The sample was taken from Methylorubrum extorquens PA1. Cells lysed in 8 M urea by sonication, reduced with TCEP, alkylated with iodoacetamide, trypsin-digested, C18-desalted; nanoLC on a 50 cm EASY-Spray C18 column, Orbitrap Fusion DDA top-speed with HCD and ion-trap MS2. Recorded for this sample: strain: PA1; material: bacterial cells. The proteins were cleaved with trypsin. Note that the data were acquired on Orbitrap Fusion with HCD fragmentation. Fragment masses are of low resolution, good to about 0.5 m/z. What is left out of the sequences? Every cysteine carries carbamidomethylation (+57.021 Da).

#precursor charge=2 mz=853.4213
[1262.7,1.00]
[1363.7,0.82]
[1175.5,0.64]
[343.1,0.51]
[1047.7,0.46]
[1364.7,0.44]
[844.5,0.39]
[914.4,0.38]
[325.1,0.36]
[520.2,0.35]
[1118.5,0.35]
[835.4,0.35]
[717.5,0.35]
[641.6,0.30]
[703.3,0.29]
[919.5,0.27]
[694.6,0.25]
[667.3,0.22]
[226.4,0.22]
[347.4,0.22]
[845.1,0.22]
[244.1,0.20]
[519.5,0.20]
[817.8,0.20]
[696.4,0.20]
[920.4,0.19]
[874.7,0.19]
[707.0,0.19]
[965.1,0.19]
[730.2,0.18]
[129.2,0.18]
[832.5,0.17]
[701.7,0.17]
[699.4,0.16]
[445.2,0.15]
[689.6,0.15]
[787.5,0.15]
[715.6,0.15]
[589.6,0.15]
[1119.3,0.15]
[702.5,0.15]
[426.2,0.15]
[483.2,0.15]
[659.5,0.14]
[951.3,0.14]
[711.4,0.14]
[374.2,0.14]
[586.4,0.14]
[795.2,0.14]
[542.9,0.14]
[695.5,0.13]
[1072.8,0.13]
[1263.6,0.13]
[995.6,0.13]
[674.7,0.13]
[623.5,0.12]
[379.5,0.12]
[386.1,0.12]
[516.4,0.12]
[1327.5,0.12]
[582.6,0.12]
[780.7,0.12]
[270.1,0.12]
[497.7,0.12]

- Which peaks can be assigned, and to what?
  - 347.4: y3 +ATR
- 717.5: y6 +IEQ
- 832.5: y7 +D
- 919.5: y8 +S
- 1047.7: y9 +Q
- 1118.5: y10 +A
- 1175.5: y11 +G
- 1262.7: y12 +S
- 1363.7: y13 +T
- 244.1: b2 +DK
- 343.1: b3 +V
- 659.5: b7
- 787.5: b8 +Q
- 586.4: y5-H2O
- 699.4: y6-H2O
- 325.1: b3-H2O
- 426.2: b4-H2O
- 844.5: parent-H2O(2+)
- 920.4: y8+i
- 1119.3: y10+i
- 1263.6: y12+i
- 1364.7: y13+i

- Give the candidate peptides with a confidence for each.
  DKVTSGAQSDIEQATR
Match confidence: very high
Also possible: none

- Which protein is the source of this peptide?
  ATP-dependent zinc metalloprotease FtsH (ftsH, A0A1S1P8X0), residues 487 to 502.

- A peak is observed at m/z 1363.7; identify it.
  Peak m/z 1363.7 -> y13: the last 13 residues (TSGAQSDIEQATR), charge 1+.